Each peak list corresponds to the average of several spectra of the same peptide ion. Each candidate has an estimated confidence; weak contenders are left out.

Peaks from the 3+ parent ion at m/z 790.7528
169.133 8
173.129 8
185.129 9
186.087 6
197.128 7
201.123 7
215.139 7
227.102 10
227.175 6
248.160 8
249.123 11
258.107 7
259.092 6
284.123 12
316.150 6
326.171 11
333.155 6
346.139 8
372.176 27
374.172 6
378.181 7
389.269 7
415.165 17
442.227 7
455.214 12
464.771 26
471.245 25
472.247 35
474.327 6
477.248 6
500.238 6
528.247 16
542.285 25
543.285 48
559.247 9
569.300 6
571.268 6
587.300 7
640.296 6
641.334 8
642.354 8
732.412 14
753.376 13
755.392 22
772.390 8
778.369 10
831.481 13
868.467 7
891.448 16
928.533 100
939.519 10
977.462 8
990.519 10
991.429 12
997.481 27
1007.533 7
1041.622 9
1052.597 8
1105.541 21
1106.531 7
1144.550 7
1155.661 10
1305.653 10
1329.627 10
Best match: AN[Deamidated]AALESLPEFANLPVEELITK
Probability correct: 0.99
Next best: nothing close
Mods: deamidation on N2 | Backbone bonds with an ion: 12 of 21 | Protein: Superoxide dismutase [Mn] (sodA, P00448) | Protein positions: 39-60 | Taxon: Escherichia coli
Peak labels: 928.533 y8; 997.481 b10; 372.176 int. EEL; 464.771 y8^2; 471.245 int. VEEL; 732.412 y6; 753.376 b8-H2O; 831.481 y7; 455.214 int. PVEE; 326.171 int. PVE; 1329.627 b13; 1155.661 y10; 559.247 int. PEFAN; 1041.622 y9; 248.160 y2; 1144.550 b11; 258.107 b3; 442.227 b5; 474.327 y4; 374.172 int. PEF; 640.296 b7-H2O; 571.268 b6; 333.155 int. FAN

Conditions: The sample was taken from Escherichia coli. Fragmentation: HCD.